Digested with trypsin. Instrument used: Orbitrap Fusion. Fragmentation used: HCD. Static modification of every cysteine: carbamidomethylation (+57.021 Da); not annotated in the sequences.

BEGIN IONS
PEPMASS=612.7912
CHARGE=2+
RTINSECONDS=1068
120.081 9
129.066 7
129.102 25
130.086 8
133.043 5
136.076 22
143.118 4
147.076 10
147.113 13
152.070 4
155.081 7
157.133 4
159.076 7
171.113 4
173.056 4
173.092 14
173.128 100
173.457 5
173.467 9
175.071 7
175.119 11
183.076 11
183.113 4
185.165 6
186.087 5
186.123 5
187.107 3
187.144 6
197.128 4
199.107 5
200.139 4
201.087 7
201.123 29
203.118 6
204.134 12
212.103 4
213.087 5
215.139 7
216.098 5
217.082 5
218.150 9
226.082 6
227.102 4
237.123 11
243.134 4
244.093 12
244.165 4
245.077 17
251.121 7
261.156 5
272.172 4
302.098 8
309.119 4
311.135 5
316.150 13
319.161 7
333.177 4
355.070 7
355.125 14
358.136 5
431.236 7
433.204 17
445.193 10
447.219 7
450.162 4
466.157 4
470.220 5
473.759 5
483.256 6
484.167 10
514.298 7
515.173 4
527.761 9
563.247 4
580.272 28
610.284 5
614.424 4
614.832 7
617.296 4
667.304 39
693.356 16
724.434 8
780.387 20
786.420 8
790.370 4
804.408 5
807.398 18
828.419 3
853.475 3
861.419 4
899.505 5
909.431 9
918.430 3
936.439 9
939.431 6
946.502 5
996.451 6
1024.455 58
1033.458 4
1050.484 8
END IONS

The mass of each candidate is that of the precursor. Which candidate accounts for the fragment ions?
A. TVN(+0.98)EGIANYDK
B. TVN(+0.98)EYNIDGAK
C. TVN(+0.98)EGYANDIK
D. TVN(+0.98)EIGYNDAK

D
Matches (b and y ions) = 8 for A, 8 for B, 7 for C and 12 for D.

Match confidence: 99%
Fragment assignments: 173.128 a2, 1024.455 y9, 667.304 y6, 201.123 b2, 129.102 y1-H2O, 136.076 immonium Y, 780.387 y7, 147.113 y1, 316.150 b3, 445.193 b4, 909.431 y8, 218.150 y2, 130.086 y1-NH3, 447.219 y4, 610.284 y5, 333.177 y3, 183.113 b2-H2O, 200.139 y2-H2O, 450.162 internal-GYND